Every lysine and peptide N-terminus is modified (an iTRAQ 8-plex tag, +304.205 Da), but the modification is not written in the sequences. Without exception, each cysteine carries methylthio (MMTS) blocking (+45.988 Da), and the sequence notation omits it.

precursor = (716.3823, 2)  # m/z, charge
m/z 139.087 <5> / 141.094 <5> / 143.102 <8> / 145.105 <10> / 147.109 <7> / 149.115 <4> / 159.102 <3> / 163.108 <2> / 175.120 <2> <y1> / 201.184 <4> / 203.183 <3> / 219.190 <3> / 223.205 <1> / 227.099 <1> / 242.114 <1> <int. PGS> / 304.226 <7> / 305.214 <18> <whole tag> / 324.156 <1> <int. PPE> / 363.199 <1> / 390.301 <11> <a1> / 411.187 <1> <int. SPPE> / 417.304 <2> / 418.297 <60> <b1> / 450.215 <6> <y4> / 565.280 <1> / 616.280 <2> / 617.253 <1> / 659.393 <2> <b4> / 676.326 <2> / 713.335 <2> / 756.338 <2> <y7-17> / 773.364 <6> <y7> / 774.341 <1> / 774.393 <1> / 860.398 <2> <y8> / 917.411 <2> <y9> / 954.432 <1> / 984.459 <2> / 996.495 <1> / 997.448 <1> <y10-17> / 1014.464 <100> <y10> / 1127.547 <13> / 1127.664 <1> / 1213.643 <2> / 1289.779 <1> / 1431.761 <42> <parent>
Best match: IPGSPPESMGR 99%
Modifications: only the fixed ones
Mass error: +0.4 ppm
Backbone bonds with an ion: 6 of 10
Order not fixed by the main ion series: P5-E7, S8-G10

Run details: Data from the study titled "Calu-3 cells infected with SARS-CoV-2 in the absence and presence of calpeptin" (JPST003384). Source species: Homo sapiens. The study examines how the proteome of the human lung adenocarcinoma cell line Calu-3 changes on SARS-CoV-2 infection. Infection was done with and without calpeptin, a cysteine protease inhibitor that acts on the viral protease Mpro and on host cathepsin L and calpain. Each sample was fractionated, apparently by cation exchange, and the fractions were analysed by LC-MS/MS. Conditions of this sample: strain: Calu-3; material: cells. Proteins were subjected to digestion with trypsin. Note that the instrument was TripleTOF 5600.